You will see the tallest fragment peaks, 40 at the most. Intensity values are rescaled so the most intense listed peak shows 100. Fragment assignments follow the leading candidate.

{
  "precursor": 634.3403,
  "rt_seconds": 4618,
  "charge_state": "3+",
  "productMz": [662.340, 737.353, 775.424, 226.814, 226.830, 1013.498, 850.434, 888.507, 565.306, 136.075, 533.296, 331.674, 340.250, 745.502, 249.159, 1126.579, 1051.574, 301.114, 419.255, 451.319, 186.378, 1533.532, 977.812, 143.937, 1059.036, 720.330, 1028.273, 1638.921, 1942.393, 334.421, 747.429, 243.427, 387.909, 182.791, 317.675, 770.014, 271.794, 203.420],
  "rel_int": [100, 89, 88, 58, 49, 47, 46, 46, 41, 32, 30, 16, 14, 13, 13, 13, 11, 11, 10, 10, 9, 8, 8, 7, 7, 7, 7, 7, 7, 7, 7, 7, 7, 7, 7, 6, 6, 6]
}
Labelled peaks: 565.306 is y4 | 737.353 is y6 | 850.434 is y7 | 1013.498 is y8 | 1126.579 is y9 | 419.255 is b1 | 533.296 is b2 | 662.340 is b3 | 775.424 is b4 | 888.507 is b5 | 1051.574 is b6 | 720.330 is y6-NH3 | 747.429 is a4 | 301.114 is int. GDQ | 136.075 is imm. Y
Candidates:
1. (+304.21)-NNELLYLGDQYVR - very high, 99%
Formula: C79[13C]7H134N20[15N]2O26
Share of listed intensity explained: 67%
Cleavages seen: 8 of 12
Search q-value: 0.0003
Protein match: Uncharacterized protein (Bd0075, Q6MRK3)
Protein positions: 509-521
Observed mass: 1899.999 Da
Order not fixed by the main ion series: G8-D9, Q10-R13

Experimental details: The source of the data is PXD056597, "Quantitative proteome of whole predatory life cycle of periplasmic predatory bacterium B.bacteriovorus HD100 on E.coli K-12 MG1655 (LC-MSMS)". Sample species: Bdellovibrio bacteriovorus HD100. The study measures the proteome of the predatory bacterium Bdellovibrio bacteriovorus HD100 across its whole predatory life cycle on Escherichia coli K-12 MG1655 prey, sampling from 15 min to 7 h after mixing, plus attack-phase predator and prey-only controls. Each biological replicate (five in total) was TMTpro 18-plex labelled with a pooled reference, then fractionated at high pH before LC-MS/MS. Recorded for this sample: strain: HD100 and K-12 MG1655; material: cell pellet; genotype: wild type; medium: Ca/HEPES buffer. Digestion of the proteins employed trypsin. Spectra from Orbitrap Fusion Lumos.